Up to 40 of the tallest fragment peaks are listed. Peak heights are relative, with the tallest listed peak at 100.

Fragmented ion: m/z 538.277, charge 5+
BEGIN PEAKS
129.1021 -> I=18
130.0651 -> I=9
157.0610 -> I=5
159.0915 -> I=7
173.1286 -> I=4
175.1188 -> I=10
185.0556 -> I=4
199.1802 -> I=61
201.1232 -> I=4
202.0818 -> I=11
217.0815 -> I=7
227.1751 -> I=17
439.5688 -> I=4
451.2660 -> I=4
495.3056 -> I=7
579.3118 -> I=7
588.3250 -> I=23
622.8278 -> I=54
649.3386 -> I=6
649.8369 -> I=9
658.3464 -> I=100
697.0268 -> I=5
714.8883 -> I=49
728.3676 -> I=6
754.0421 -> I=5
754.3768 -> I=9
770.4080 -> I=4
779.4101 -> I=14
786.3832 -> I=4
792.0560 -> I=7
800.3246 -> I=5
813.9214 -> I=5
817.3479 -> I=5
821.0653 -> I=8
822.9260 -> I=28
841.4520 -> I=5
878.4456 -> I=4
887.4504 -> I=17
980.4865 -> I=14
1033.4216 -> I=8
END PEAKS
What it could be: {"LLSNGDKWESEIASNIRADHLYR": 0.99}
Monoisotopic mass: 2686.3463 Da
Organism: Trichoplusia ni
Peak identities: 159.09 = immonium W, 173.13 = internal LS-CO, 175.12 = y_1, 199.18 = a_2, 201.12 = internal LS, 202.08 = internal SN, 217.08 = internal ES, 227.18 = b_2, 451.27 = y_3, 579.31 = y_9^2, 588.33 = y_4, 622.83 = y_10^2, 649.34 = y_11-H2O^2, 649.84 = y_11-NH3^2, 658.35 = y_11^2, 714.89 = y_12^2, 754.04 = y_19^3, 754.38 = y_19^3 M+1, 770.41 = y_13-H2O^2, 779.41 = y_13^2, 792.06 = y_20^3, 813.92 = y_14-H2O^2, 821.07 = y_21^3, 822.93 = y_14^2, 878.45 = y_15-H2O^2, 887.45 = y_15^2, 980.49 = y_16^2

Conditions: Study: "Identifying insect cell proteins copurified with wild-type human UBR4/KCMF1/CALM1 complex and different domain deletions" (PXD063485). The sample was sourced from Trichoplusia ni. Protein cleavage by trypsin. Tandem mass spectra were obtained on Orbitrap Exploris 480 by means of HCD fragmentation.